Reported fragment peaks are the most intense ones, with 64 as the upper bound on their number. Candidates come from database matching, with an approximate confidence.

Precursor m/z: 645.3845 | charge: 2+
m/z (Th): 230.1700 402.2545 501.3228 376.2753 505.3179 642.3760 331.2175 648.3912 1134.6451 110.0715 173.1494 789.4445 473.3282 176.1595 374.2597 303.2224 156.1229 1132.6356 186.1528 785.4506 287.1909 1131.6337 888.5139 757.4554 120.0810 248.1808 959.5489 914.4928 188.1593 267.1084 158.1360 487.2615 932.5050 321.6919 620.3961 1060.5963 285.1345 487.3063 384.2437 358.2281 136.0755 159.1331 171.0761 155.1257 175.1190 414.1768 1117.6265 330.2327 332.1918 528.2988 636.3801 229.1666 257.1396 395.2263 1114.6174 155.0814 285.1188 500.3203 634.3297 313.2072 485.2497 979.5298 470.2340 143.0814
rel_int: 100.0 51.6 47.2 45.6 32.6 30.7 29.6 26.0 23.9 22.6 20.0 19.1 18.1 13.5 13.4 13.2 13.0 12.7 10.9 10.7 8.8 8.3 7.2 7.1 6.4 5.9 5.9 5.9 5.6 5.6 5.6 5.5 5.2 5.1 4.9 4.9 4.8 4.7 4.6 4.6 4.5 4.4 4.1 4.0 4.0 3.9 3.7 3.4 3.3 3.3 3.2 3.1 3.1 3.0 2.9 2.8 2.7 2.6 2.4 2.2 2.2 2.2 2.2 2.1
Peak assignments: 110.0715 (immonium H), 120.0810 (immonium F), 230.1700 (whole tag), 257.1396 (FH-CO internal), 267.1084 (HE internal), 285.1345 (FH internal), 303.2224 (a1), 331.2175 (b1), 376.2753 (y1), 395.2263 (y4++), 414.1768 (FHE internal), 473.3282 (a3), 487.3063 (y2-H2O), 501.3228 (b3), 505.3179 (y2), 620.3961 (a4), 636.3801 (parent-H2O++), 642.3760 (y3), 648.3912 (b4), 757.4554 (a5), 785.4506 (b5), 789.4445 (y4), 914.4928 (b6), 959.5489 (y6)
Top hit: [+229.1629]-TGLFHEK[+229.1629]
Assignment confidence: tentative
Also possible: none in contention

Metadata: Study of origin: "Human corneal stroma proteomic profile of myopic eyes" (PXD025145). Sample from Homo sapiens. The sample: run type: fraction series; material: corneal stroma tissue (surgical lenticule); clinical group: myopia; tmt channels: low myopia (3 pools) and high myopia (3 pools); fraction: fraction 8. enzyme=trypsin. The instrument was Q Exactive, and the fragmentation method was HCD.